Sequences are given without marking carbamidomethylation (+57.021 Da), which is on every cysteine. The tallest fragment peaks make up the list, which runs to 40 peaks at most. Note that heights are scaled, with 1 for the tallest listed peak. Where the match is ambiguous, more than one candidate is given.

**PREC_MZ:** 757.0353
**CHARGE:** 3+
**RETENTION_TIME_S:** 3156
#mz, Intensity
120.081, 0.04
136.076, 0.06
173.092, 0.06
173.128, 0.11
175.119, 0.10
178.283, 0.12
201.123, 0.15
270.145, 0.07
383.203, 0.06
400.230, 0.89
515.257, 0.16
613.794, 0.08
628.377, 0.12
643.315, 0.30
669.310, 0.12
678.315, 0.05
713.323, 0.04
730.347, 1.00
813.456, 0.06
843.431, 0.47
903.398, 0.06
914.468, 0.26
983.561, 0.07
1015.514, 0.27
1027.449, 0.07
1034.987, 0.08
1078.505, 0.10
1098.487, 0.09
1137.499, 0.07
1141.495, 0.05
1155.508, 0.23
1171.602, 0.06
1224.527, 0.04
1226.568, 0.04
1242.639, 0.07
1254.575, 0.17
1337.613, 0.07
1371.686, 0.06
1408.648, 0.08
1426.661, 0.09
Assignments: no assignments
Possible peptides: no peptide assigned
Neutral mass: 2268.084 Da

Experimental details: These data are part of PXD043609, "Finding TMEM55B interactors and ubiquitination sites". The sample analysed here came from Homo sapiens. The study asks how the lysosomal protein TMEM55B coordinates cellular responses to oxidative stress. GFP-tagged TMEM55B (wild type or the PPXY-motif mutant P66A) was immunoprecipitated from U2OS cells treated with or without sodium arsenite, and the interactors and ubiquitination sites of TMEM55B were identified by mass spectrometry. Cleaved with trypsin. Fragmentation: HCD; instrument: Orbitrap Fusion Lumos.